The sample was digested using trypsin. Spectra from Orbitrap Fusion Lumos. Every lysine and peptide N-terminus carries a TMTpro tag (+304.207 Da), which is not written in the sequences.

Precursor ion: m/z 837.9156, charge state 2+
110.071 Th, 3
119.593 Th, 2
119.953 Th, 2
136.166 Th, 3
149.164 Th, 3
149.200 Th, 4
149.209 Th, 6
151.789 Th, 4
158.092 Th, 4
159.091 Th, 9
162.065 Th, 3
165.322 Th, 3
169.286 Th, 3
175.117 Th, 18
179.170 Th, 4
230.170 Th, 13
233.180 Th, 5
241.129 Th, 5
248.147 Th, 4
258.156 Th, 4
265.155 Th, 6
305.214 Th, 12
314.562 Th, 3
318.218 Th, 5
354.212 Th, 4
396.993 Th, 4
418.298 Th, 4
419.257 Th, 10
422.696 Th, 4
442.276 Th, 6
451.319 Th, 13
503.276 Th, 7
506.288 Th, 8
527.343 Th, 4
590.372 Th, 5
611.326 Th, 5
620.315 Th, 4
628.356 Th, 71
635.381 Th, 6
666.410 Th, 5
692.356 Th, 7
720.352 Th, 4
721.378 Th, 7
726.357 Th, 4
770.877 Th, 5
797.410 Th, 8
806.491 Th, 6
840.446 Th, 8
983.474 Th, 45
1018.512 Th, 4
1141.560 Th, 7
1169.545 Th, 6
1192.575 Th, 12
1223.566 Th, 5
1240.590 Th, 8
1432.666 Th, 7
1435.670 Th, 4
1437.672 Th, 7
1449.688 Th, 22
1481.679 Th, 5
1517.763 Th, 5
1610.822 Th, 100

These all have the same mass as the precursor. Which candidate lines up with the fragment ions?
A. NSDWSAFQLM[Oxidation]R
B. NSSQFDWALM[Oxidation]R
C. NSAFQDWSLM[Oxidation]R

B, NSSQFDWALM[Oxidation]R.

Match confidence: firm, 99%
Ion assignments: y5-CH4SO 628.356 | b6 983.474 | y1 175.117 | whole tag 305.214 | y10-CH4SO 1192.575 | b1 419.257 | immonium W 159.091 | b8 1240.590 | b2 506.288 | y5 692.356 | b4 721.378 | a7 1141.560 | y4-CH4SO 442.276 | b7 1169.545 | b8-NH3 1223.566 | y1-NH3 158.092 | y8-CH4SO 1018.512 | y2-CH4SO 258.156